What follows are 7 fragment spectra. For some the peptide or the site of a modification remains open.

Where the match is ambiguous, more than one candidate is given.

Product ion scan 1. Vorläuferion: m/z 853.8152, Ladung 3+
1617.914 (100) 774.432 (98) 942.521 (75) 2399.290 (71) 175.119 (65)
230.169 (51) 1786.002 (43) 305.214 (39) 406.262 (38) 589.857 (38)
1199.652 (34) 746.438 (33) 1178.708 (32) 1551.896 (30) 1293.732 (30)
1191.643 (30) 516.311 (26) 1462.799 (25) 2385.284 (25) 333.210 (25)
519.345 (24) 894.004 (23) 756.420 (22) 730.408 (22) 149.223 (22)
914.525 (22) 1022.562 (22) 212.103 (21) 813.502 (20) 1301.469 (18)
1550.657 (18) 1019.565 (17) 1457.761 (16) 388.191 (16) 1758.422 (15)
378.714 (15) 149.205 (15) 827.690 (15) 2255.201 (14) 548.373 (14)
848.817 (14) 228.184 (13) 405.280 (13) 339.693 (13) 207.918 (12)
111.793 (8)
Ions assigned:
mz,ion
175.119,y1
516.311,y4
1178.708,y7
589.857,y7^2+
1293.732,y8
1617.914,y11
1786.002,y13
406.262,b1
519.345,b2
774.432,b5
942.521,b7
1022.562,b14^2+
756.420,b5-H2O
746.438,a5
914.525,a7
212.103,internal PN
305.214,intact tag
Call: [TMTpro]-TLD[Dehydrated]GTPAPNIDK[TMTpro]TELVER, probability 30%; or [TMTpro]-TLDGT[Dehydrated]PAPNIDK[TMTpro]TELVER, probability 10%; or something unlisted, probability 60%

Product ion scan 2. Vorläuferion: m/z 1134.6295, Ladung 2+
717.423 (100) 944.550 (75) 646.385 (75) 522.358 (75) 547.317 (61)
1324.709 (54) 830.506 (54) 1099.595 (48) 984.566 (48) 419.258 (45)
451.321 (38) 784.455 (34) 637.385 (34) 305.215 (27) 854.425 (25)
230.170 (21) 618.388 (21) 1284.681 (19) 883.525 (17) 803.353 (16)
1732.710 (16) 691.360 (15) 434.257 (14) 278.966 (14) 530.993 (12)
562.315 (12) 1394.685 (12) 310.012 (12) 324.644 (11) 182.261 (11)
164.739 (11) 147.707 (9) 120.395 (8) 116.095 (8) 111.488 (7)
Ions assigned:
mz,ion
451.321,y1
522.358,y2
637.385,y3
784.455,y4
883.525,y5
984.566,y6
1099.595,y7
1324.709,y9
419.258,b1
547.317,b2
646.385,b3
717.423,b4
830.506,b5
944.550,b6
1284.681,b9
618.388,a3
305.215,intact tag
Call: [TMTpro]-NQVALNPQN[Deamidated]TVFDAK[TMTpro], probability 99%
Calculated mass: 2267.2407 Da
Matched intensity: 78%
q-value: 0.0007

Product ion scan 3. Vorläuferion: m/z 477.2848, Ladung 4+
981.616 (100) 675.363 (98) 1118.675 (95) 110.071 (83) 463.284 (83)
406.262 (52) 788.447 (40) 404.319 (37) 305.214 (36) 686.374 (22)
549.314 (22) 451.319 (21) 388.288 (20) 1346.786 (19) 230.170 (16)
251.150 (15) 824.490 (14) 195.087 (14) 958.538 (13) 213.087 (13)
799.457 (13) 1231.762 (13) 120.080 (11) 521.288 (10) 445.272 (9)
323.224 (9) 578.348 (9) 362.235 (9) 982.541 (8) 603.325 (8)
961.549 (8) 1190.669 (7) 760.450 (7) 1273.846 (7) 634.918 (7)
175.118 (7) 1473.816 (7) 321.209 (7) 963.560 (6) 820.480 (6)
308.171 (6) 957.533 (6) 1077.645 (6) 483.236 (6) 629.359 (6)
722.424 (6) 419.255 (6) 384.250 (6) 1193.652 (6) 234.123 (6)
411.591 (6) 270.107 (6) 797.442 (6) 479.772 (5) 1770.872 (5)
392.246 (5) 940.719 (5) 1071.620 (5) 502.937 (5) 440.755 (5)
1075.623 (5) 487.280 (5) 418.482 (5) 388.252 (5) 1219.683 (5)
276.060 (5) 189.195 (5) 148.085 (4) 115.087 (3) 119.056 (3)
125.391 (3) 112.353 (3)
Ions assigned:
mz,ion
451.319,y1
981.616,y6
1118.675,y7
1231.762,y8
1346.786,y9
722.424,y10^2+
406.262,b1
463.284,b2
675.363,b4
788.447,b5
445.272,b2-H2O
760.450,a5
195.087,internal HG
213.087,internal PN[Deamidated]
251.150,internal LH
270.107,internal GPN[Deamidated]
308.171,internal LHG
110.071,imm H
120.080,imm F
305.214,intact tag
Call: [TMTpro]-TGPN[Deamidated]LHGLFGRK[TMTpro], probability 95%
Calculated mass: 1905.1082 Da
Matched intensity: 64%
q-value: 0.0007

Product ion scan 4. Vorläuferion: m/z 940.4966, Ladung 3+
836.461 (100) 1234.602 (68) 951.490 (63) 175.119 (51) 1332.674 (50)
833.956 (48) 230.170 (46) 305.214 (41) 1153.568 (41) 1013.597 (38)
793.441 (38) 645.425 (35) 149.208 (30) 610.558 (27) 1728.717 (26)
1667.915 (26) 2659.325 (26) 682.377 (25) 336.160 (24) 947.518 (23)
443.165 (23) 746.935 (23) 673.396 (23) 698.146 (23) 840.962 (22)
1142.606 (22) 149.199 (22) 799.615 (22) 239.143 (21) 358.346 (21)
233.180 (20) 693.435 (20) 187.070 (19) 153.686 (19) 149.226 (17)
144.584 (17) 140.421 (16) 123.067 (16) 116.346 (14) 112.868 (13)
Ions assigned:
mz,ion
175.119,y1
673.396,y6
836.461,y7
951.490,y8
1234.602,y11
833.956,y12^2+
682.377,b3
1153.568,b7
793.441,b8^2+
305.214,intact tag
Call: [TMTpro]-TLM[Dioxidation]LNEDK[TMTpro]PADDYSAVLQR, probability 40%; or something unlisted, probability 60%

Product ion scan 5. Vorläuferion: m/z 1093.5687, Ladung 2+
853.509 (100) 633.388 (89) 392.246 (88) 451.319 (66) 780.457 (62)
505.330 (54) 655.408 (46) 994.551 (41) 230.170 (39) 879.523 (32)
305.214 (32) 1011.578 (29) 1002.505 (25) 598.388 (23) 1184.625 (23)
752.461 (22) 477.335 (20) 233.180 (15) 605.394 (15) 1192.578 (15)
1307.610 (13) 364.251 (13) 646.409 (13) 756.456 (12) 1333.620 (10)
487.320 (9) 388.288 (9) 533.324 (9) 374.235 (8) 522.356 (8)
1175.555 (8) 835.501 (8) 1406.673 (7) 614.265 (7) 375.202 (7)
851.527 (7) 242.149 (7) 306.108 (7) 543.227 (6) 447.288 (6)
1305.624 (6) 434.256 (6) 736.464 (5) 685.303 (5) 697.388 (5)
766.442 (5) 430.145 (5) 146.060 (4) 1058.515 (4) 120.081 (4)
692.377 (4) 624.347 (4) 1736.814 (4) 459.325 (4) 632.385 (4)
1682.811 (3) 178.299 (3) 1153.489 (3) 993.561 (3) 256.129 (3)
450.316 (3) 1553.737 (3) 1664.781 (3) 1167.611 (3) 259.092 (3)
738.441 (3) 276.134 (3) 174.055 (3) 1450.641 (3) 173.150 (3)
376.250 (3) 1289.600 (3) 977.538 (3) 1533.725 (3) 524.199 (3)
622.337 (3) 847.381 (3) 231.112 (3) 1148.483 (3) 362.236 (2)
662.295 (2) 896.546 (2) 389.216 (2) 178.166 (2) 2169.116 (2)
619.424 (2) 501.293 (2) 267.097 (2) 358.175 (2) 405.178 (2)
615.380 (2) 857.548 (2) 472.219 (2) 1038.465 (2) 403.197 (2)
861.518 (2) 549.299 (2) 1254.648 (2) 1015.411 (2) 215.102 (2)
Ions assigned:
mz,ion
451.319,y1
598.388,y2
655.408,y3
756.456,y4
853.509,y5
1002.505,y6
1192.578,y7
1307.610,y8
1406.673,y9
1553.737,y10
392.246,b1
505.330,b2
633.388,b3
780.457,b4
879.523,b5
994.551,b6
1184.625,b7
1333.620,b8
738.441,y4-H2O
835.501,y5-H2O
1175.555,y7-NH3
1289.600,y8-H2O
1664.781,y11-NH3
487.320,b2-H2O
615.380,b3-H2O
861.518,b5-H2O
364.251,a1
477.335,a2
605.394,a3
752.461,a4
851.527,a5
1305.624,a8
215.102,internal VD
242.149,internal IQ
256.129,internal PTG
276.134,internal QF
306.108,internal DW[+3.9949]
375.202,internal QFV
389.216,internal IQF
403.197,internal PTGF
405.178,internal VDW[+3.9949]
120.081,imm F
305.214,intact tag
Call: [+304.2071]-SIQFVDW[+3.9949]C[+45.9877]PTGFK[+304.2071], probability 40%; or something unlisted, probability 60%

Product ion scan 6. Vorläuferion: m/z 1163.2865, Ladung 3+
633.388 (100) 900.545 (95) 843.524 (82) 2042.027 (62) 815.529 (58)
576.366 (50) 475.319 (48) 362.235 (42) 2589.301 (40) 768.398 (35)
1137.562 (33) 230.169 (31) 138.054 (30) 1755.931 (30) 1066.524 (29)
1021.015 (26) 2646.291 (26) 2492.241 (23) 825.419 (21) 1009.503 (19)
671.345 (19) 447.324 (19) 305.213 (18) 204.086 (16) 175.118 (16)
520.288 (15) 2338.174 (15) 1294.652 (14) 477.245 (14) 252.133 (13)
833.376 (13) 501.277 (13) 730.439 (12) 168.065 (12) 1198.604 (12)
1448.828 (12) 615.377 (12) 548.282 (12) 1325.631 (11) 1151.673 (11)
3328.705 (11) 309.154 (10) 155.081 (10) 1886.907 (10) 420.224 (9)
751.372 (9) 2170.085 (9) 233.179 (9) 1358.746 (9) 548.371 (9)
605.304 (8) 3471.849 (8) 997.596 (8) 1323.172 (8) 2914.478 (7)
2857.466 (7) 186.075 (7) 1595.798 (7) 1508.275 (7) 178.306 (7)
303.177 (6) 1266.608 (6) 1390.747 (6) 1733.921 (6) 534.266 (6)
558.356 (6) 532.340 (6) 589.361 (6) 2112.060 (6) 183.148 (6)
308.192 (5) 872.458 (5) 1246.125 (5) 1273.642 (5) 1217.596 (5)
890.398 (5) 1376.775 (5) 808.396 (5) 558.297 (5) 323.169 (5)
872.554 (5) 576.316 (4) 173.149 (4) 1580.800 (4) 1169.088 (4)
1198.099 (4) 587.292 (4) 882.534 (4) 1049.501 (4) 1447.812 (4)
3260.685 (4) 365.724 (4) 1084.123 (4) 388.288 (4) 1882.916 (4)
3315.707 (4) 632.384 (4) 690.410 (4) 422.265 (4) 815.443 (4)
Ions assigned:
mz,ion
175.118,y1
303.177,y3
501.277,y5
558.297,y6
671.345,y7
768.398,y8
825.419,y9
1009.503,y11
1066.524,y12
1137.562,y13
1266.608,y14
1755.931,y16
1021.015,y19^2+
2112.060,y20
1169.088,y23^2+
1246.125,y25^2+
1294.652,y26^2+
1323.172,y27^2+
362.235,b1
475.319,b2
576.366,b3
633.388,b4
730.439,b5
843.524,b6
900.545,b7
997.596,b8
1151.673,b10
1376.775,b13
1447.812,b14
751.372,y8-NH3
808.396,y9-NH3
1049.501,y12-NH3
558.356,b3-H2O
615.377,b4-H2O
882.534,b7-H2O
447.324,a2
548.371,a3
815.529,a6
872.554,a7
155.081,internal GP
252.133,internal GPP
309.154,internal GPPG
323.169,internal PGPA
420.224,internal PPGPA
477.245,internal PPGPAG
690.410,internal K[TMTpro]GEA
305.213,intact tag
Call: [TMTpro]-GLTGPIGPPGPAGAP[Oxidation]GDK[TMTpro]GEAGPSGPP[Oxidation]GPTGAR, probability 70%; or something unlisted, probability 30%

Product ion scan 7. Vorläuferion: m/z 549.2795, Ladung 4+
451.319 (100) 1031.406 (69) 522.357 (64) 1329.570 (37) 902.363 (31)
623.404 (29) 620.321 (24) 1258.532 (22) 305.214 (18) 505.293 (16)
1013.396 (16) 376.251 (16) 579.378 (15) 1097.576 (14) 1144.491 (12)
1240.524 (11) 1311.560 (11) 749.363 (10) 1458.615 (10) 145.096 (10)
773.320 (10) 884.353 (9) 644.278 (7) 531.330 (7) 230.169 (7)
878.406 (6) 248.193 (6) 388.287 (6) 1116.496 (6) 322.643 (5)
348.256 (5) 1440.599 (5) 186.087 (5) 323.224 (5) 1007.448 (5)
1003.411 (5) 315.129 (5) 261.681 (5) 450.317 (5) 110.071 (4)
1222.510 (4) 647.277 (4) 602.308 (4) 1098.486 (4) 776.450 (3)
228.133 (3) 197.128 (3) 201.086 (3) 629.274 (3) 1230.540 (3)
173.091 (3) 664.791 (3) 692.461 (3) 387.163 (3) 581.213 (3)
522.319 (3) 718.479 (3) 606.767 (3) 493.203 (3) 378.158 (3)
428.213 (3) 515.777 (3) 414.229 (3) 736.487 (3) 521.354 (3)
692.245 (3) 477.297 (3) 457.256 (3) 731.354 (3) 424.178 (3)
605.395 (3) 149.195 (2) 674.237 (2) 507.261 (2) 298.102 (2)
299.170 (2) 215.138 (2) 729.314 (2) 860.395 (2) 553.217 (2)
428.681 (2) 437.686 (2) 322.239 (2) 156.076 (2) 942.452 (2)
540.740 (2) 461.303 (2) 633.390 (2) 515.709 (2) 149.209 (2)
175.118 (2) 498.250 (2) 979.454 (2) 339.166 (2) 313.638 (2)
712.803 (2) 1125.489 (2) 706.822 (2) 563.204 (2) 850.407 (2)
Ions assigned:
mz,ion
451.319,y1
522.357,y2
261.681,y2^2+
623.404,y3
736.487,y4
376.251,b1
505.293,b2
644.278,b3
773.320,b4
902.363,b5
1031.406,b6
1144.491,b7
1258.532,b8
1329.570,b9
1458.615,b10
605.395,y3-H2O
718.479,y4-H2O
884.353,b5-H2O
1013.396,b6-H2O
1240.524,b8-H2O
1311.560,b9-H2O
1440.599,b10-H2O
348.256,a1
477.297,a2
1003.411,a6
1116.496,a7
1230.540,a8
145.096,internal TA-CO
173.091,internal TA
186.087,internal NA
197.128,internal LT-H2O
201.086,internal AE
215.138,internal LT
228.133,internal IN
299.170,internal INA
315.129,internal NAE
428.213,internal EINA
305.214,intact tag
Call: [TMTpro]-AEDEEEINAELTAK[TMTpro] with an aluminium ion in place of three protons (+23.958 Da) (unlocalised), probability 90%

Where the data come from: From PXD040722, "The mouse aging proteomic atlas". Organism of origin: Mus musculus. Enzymatic digestion was performed using trypsin. The experiment used Orbitrap Fusion Lumos as its mass spectrometer.